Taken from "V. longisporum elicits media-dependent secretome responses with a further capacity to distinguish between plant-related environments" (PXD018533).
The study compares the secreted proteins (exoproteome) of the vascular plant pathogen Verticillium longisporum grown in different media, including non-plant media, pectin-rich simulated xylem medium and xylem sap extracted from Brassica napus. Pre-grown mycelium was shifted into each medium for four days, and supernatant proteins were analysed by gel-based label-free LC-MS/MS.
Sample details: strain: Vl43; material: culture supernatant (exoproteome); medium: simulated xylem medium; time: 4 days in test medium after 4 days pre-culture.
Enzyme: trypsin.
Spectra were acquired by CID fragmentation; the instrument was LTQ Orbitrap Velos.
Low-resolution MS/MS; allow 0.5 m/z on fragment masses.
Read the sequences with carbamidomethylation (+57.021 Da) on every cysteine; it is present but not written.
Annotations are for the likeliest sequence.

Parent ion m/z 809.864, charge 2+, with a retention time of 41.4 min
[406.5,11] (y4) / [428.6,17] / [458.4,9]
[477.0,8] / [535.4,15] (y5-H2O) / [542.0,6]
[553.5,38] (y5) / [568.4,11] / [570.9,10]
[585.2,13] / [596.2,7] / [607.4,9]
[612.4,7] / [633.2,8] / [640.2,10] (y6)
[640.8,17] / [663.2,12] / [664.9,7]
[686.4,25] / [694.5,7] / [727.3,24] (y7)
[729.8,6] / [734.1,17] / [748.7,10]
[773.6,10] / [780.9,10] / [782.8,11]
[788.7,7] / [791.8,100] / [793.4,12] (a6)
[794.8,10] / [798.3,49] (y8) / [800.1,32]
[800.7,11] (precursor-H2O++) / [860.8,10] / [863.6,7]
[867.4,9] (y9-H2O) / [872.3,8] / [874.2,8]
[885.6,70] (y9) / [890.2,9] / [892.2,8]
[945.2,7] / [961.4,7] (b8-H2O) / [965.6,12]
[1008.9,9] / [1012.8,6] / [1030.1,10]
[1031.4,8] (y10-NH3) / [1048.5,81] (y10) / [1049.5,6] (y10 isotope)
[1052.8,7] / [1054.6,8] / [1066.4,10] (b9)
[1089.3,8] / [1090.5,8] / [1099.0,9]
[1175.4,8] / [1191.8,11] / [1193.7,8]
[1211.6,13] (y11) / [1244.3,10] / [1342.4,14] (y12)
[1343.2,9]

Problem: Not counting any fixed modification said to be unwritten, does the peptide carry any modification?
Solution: No, none to report.

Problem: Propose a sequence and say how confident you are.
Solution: YLMYYSASSFGSSR - 99%

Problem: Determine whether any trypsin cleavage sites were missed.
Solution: No missed sites.